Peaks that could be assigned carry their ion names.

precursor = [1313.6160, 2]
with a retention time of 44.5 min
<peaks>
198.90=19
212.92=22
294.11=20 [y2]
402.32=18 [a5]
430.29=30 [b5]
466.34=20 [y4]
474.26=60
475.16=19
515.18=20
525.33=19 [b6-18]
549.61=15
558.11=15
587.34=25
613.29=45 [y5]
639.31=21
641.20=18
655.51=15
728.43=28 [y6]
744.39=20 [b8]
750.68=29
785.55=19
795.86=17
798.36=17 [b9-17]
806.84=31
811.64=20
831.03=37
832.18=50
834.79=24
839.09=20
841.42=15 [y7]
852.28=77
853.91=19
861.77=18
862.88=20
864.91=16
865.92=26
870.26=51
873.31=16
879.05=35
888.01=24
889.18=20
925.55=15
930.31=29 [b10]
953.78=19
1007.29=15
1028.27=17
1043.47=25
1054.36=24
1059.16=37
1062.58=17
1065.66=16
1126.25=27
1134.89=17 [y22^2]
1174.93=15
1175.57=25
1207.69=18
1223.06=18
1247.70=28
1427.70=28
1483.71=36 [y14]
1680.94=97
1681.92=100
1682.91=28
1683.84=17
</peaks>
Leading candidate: LSGTALSNADVNGDGQVDALDFATM(ox)K [highly likely]
Modified residues: oxidation on M25; Molecular formula: C109H176N30O43S; Theoretical neutral mass: 2625.2228 Da; Precursor error: -2.0 ppm; Matched intensity: 18%; Cleavages seen: 10 of 25; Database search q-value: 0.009; Species: Ruminiclostridium cellulolyticum

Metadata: Sample details: organism: Ruminiclostridium cellulolyticum + Desulfovibrio vulgaris + Methanospirillum hungatei + Methanosaeta concilii; strain: H10 + Hildenborough + JF-1 + GP6; material: cells (quad-culture cell pellet); medium: modified VM medium with 10 g/L cellulose. Proteolysis: trypsin. Fragmentation: HCD; instrument: LTQ Orbitrap Elite. The fragment scans are low resolution (about ±0.5 m/z).